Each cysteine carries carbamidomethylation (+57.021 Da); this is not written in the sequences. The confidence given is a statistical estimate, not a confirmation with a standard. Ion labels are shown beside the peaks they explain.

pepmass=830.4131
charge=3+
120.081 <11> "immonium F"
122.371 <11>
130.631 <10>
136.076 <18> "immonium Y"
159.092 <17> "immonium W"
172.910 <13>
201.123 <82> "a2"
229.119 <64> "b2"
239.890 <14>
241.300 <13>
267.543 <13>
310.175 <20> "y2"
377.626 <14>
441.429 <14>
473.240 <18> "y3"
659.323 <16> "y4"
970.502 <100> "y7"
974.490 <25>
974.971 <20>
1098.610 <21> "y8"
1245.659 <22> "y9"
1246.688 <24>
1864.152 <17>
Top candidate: VENSITADGEEVFKPTLWYYK
Match confidence: very likely
PTMs: none
Theoretical neutral mass: 2488.2162 Da
Mass error: +0.5 ppm
Matched intensity: 67%
Backbone bonds with an ion: 7 of 20
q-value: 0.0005
Protein match: Uncharacterized protein LOC113495994 isoform X2 (LOC113495994, A0A7E5VRD0)
Taxon: Trichoplusia ni
Order not fixed by the main ion series: V1-E2, N3-V12, P15-L17, Y20-K21

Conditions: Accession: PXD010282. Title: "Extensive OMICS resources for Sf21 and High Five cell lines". Species in the dataset: Spodoptera frugiperda and Trichoplusia ni. Experimental condition: strain: High Five; material: cells; extract: tryptic peptides, high pH reversed-phase prefractionated; method: MaxQuant Andromeda peak list, HCD FTMS. The digestion used trypsin. Multiply charged fragments may be listed at their singly charged m/z, since the data were charge-deconvoluted.